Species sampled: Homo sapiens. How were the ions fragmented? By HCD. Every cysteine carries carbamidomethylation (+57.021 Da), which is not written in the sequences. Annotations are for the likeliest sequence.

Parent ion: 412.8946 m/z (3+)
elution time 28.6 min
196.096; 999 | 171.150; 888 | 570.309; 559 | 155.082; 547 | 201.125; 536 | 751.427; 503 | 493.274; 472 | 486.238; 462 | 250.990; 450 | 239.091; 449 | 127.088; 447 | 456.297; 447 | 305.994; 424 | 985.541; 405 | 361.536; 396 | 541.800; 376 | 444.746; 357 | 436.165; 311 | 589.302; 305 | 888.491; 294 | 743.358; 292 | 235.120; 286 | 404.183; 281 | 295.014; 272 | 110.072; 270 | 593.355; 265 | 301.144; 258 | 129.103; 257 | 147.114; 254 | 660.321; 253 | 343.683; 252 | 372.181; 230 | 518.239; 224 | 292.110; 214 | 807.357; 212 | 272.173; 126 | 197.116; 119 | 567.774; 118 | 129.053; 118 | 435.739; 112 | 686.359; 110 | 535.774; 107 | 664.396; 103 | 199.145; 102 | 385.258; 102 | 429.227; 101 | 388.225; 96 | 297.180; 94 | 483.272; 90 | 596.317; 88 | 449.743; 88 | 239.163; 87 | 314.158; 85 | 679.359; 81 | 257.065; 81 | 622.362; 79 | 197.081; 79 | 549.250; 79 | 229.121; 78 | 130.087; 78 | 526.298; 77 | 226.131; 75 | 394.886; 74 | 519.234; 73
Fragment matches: 272.173 (y2), 385.258 (y3), 456.297 (y4), 593.355 (y5), 297.180 (y5^2), 664.396 (y6), 751.427 (y7), 888.491 (y8), 444.746 (y8^2), 985.541 (y9), 493.274 (y9^2), 541.800 (y10^2), 361.536 (y10^3), 570.309 (y11^2), 155.082 (b2), 435.739 (y8-H2O^2), 127.088 (a2), 110.072 (H immonium)
Matches:
1. PGPPHSAHALPR, high
Mass error: +7.8 ppm
Backbone bonds with an ion: 10 of 11
Protein: G2 and S phase-expressed protein 1 (GTSE1, Q9NYZ3)
Organism: Homo sapiens
Measured neutral mass: 1235.662 Da
Order not shown by the fragments: P11-R12